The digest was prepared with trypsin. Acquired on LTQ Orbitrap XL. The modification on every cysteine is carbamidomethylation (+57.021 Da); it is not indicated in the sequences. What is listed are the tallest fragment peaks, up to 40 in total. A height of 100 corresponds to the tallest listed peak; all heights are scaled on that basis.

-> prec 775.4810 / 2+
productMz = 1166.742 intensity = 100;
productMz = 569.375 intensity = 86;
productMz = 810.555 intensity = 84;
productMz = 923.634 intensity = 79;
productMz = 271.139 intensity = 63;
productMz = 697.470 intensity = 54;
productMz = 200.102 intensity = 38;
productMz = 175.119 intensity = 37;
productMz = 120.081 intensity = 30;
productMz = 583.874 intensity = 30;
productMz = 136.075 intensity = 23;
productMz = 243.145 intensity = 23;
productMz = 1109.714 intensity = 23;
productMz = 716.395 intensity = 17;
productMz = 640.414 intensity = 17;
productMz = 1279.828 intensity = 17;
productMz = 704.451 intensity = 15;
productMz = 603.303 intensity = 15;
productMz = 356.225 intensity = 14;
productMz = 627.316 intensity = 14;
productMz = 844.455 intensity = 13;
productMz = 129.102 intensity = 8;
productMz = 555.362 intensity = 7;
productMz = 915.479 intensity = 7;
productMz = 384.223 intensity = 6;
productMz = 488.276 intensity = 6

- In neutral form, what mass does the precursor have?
  Result 1548.947 Da; calc: (m/z − 1.00728) × 2.

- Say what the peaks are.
  175.12  y1
569.38  y5
697.47  y6
810.56  y7
923.63  y8
1109.71  y9
555.36  y9++
1166.74  y10
583.87  y10++
1279.83  y11
640.41  y11++
704.45  y13++
200.10  b3
271.14  b4
384.22  b5
627.32  b7
243.15  a4

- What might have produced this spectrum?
  AAGALGWLLKPLIAR
P(correct): 0.99